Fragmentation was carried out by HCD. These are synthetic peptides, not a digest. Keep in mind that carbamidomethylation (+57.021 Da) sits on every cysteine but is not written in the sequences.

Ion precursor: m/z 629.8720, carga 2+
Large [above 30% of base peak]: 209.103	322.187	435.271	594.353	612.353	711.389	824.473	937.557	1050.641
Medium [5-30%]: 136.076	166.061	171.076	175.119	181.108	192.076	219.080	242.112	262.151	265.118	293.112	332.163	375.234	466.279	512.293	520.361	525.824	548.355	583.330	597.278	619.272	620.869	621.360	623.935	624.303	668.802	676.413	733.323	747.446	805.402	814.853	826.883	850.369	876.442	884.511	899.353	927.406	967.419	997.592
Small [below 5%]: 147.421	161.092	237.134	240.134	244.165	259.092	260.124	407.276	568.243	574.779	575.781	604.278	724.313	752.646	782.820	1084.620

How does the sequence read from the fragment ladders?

The uncharged mass of the precursor at m/z 629.8720 (2+) is 1257.729 Da.

y-ion series, C-terminus onward, starting at 19.018 (water plus a proton):
y1 175.119: +156.101 = R
y2 262.151: +87.032 = S
y3 375.234: +113.083 = L/I
y4 512.293: +137.059 = H
y5 583.330: +71.037 = A
y6 711.389: +128.059 = Q
y7 824.473: +113.084 = L/I
y8 937.557: +113.084 = L/I
y9 1050.641: +113.084 = L/I
Final y -> MH+: 208.10 = a gap that fits A + H (order open)

Starting from a proton (1.007), the b series reads from the N-terminus:
b2 209.103: +208.096 = a gap that fits A + H (order open)
b3 322.187: +113.084 = L/I
b4 435.271: +113.084 = L/I
b5 548.355: +113.084 = L/I
b6 676.413: +128.058 = Q
b7 747.446: +71.033 = A
b8 884.511: +137.065 = H
b9 997.592: +113.081 = L/I
b10 1084.620: +87.028 = S
Whole peptide (MH+, less water) minus the last b ion: 156.11 = R

Reading, N- to C-terminus: <208.096>LLLQAHLSR (unresolved stretches are given as masses). Each L may be isoleucine.

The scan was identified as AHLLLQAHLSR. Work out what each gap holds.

208.096 = AH (calculated 208.096)
Total: 1257.731 Da calculated, 1257.729 Da from the precursor.

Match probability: 99%
Assigned peaks:
ion	m/z
y1	175.119
a2	181.108
b2	209.103
y2	262.151
b3	322.187
y3	375.234
a4	407.276
b4	435.271
y4	512.293
a5	520.361
y9^2	525.824
b5	548.355
y5	583.330
y10^2	594.353
precursor-18^2	620.869
precursor-17^2	621.360
b6	676.413
y6	711.389
b7	747.446
y7	824.473
b8	884.511
y8	937.557
b9	997.592
y9	1050.641
b10	1084.620